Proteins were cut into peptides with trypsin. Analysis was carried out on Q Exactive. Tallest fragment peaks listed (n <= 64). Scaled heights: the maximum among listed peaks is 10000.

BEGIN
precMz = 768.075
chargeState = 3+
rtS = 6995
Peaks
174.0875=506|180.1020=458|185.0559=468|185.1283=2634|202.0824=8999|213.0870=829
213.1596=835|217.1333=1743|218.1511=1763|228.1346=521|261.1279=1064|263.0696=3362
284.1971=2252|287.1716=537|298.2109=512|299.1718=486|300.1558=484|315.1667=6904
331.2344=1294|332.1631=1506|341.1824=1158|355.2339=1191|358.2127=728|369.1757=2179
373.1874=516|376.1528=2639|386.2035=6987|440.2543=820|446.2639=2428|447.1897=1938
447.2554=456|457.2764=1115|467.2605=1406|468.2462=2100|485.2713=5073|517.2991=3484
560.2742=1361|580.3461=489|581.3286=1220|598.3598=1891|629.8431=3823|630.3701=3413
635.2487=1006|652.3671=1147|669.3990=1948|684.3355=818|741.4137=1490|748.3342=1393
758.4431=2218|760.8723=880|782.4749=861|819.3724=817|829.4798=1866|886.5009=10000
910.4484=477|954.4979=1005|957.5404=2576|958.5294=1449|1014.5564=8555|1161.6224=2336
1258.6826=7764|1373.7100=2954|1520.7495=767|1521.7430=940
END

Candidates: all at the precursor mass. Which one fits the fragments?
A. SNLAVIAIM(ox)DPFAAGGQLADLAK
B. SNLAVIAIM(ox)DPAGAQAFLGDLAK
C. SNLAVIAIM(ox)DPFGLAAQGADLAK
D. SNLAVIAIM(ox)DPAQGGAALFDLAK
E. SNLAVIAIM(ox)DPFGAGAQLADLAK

E, which is SNLAVIAIM(ox)DPFGAGAQLADLAK. Totals of matched b and y ions: 20 for A, 16 for B, 19 for C, 16 for D and 22 for E.

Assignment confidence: 99%
Assigned peaks: y2+ at 218.1511 | y3+ at 331.2344 | y4+ at 446.2639 | y5+ at 517.2991 | y7+ at 758.4431 | y8+ at 829.4798 | y9+ at 886.5009 | y10+ at 957.5404 | y11+ at 1014.5564 | y12+ at 1161.6224 | y13+ at 1258.6826 | y13++ at 629.8431 | y14+ at 1373.7100 | y15+ at 1520.7495 | y15++ at 760.8723 | b2+ at 202.0824 | b3+ at 315.1667 | b4+ at 386.2035 | b5+ at 485.2713 | b6+ at 598.3598 | b7+ at 669.3990 | b8+ at 782.4749 | y7-NH3+ at 741.4137 | b2-NH3+ at 185.0559 | b4-NH3+ at 369.1757 | b5-H2O+ at 467.2605 | b5-NH3+ at 468.2462 | b6-H2O+ at 580.3461 | b6-NH3+ at 581.3286 | b7-NH3+ at 652.3671 | a2+ at 174.0875 | a3+ at 287.1716 | a5+ at 457.2764 | LA internal at 185.1283 | DP internal at 213.0870 | VI internal at 213.1596 | NL internal at 228.1346 | IM(ox) internal at 261.1279 | M(ox)D internal at 263.0696 | LAV internal at 284.1971 | IAI internal at 298.2109 | NLA internal at 299.1718 | LAD internal at 300.1558 | AIM(ox) internal at 332.1631 | AVIA internal at 355.2339 | PFGA internal at 373.1874 | IM(ox)D internal at 376.1528 | AIM(ox)D internal at 447.1897 | y15+ 13C at 1521.7430